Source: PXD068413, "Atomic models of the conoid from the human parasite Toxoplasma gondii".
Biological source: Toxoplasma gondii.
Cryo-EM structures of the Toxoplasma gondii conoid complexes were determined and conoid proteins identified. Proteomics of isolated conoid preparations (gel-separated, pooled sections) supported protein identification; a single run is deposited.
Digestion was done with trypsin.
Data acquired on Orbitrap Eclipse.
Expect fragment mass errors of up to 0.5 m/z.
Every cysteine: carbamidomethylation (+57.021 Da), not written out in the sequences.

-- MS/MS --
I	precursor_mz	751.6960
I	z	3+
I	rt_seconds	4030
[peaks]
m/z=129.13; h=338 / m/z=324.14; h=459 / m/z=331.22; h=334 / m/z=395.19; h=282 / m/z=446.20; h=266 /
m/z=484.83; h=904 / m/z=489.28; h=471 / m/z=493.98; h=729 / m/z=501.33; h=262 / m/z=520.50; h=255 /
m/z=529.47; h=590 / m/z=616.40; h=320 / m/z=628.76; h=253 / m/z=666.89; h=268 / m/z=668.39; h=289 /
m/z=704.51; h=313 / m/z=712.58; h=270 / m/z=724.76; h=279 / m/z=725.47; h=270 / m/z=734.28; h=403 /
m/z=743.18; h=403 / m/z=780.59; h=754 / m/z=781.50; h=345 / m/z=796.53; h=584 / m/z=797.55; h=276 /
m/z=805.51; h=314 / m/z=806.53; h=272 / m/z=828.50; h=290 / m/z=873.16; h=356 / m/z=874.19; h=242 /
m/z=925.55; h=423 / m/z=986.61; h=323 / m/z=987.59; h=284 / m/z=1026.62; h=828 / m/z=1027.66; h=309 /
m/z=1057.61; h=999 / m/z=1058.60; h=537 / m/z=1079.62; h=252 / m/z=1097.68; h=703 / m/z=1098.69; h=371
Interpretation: N[Deamidated]GTKVDPDTGAVATEACASFLK
Assignment confidence: 0.90
Also possible: none in contention
Calculated mass: 2252.0631 Da
Error: +1.4 ppm
Matched intensity: 53%
Cleavages seen: 10 of 21
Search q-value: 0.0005
Neutral mass: 2252.066 Da
Order taken from the database: N1-V5, P7-D8, T9-G10, C17-K22
Annotation: 1057.61: b11, 1026.62: y9, 493.98: b10 2+, 1097.68: y10, 529.47: b11 2+, 796.53: y7, 1058.60: b11 13C, 925.55: y8, 1098.69: y10 13C, 129.13: y1-H2O, 986.61: b10, 616.40: b6, 1027.66: y9 13C, 828.50: b8, 797.55: y7 13C, 725.47: y6, 501.33: b5, 520.50: b11-H2O 2+, 1079.62: y10-H2O